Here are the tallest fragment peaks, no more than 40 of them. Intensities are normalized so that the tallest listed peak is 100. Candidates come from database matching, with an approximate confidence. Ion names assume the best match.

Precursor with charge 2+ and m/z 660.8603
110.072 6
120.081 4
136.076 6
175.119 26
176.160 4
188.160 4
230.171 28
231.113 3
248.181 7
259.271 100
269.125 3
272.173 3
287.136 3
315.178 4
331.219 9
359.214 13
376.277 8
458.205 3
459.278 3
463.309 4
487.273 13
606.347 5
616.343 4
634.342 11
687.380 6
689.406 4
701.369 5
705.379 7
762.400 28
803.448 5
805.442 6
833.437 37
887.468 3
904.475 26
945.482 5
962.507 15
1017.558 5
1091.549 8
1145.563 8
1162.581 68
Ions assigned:
120.081 → F immonium
175.119 → y1
230.171 → tag ion
287.136 → y2-NH3
331.219 → a1
359.214 → b1
459.278 → a2
487.273 → b2
606.347 → a3
616.343 → y6
634.342 → b3
687.380 → y7
705.379 → b4
762.400 → b5
805.442 → a6
833.437 → b6
904.475 → b7
945.482 → y9-NH3
962.507 → y9
1017.558 → b8
Candidate: [TMT6plex]-EQFAGAALER 99%
Chemical formula: C55[13C]4H94N15[15N]O18 | Explained intensity: 50% | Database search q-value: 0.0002 | Neutral mass: 1319.706 Da

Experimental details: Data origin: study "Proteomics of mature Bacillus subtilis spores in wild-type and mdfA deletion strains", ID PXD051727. Biological source: Bacillus subtilis PY79. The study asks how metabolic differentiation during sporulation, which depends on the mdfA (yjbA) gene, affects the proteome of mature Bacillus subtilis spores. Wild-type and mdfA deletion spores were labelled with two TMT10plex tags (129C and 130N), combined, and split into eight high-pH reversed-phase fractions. Proteins were digested with trypsin. Measured on Orbitrap Fusion.